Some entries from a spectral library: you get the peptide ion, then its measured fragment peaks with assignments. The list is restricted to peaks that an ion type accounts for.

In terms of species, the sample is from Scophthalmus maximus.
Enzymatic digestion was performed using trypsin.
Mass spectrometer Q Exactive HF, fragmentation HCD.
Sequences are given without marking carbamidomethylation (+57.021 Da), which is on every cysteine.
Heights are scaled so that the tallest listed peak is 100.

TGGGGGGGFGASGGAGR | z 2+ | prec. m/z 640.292
131.08	7	a2
159.08	19	b2
172.07	5	int. GGG
175.12	12	y1
198.09	5	b3-H2O
216.10	12	b3
229.09	6	int. GGGG
232.14	8	y2
273.12	9	b4
312.13	11	b5-H2O
330.14	5	b5
360.20	6	y4
369.15	13	b6-H2O
417.22	20	y5
426.17	10	b7-H2O
483.19	10	b8-H2O
504.25	48	y6
523.74	4	y14-H2O^2
532.74	7	y14^2
552.25	7	y15-H2O^2
561.26	12	y15^2
575.29	21	y7
580.77	5	y16-H2O^2
589.77	11	y16^2
630.26	10	b9-H2O
631.28	32	p-H2O^2
632.31	100	y8
687.28	5	b10-H2O
758.33	5	b11-H2O
779.38	35	y9
836.40	37	y10
893.42	41	y11
950.44	41	y12
1007.47	30	y13
1064.49	17	y14
1121.51	12	y15
ID confidence: 99%